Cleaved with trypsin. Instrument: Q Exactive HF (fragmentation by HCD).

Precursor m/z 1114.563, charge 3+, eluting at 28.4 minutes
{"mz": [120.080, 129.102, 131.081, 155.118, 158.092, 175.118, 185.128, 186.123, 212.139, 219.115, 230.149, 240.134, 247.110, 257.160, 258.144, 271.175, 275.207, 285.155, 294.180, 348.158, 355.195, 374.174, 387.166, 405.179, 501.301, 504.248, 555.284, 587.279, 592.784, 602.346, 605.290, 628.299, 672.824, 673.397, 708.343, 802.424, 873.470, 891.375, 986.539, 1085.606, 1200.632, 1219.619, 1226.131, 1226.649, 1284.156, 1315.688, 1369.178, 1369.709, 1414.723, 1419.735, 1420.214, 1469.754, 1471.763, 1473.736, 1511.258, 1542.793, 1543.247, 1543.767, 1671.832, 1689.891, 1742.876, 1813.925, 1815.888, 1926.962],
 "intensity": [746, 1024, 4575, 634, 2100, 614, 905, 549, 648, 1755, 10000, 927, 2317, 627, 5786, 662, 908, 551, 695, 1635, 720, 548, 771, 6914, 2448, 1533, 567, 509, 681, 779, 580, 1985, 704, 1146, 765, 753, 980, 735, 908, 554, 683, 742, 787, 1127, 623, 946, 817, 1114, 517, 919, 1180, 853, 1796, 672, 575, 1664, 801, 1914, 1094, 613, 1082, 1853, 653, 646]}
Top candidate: [+57.0215]-TVM[+15.9949]VTGDNPLTAAAIAAEAGVDDVLAEATPEKK
P(correct): 70%
Other candidates: -
Explained peaks:
- y2, 275.207
- y4, 501.301
- y5, 602.346
- y6, 673.397
- y7, 802.424
- y8, 873.470
- y9, 986.539
- y10, 1085.606
- y11, 1200.632
- y12, 1315.688
- y13, 1414.723
- y14, 1471.763
- y15, 1542.793
- y16, 1671.832
- y17, 1742.876
- y18, 1813.925
- y19, 1926.962
- y25++, 1226.131
- y28++, 1369.178
- y29++, 1419.735
- b2, 258.144
- b3, 405.179
- b4, 504.248
- b5, 605.290
- b8, 891.375
- y1-H2O, 129.102
- b2-H2O, 240.134
- b3-H2O, 387.166
- b5-H2O, 587.279
- a1, 131.081
- a2, 230.149
- internal AI, 185.128
- internal VM[+15.9949]-CO, 219.115
- internal VM[+15.9949], 247.110
- internal M[+15.9949]VT, 348.158
- internal PEK, 355.195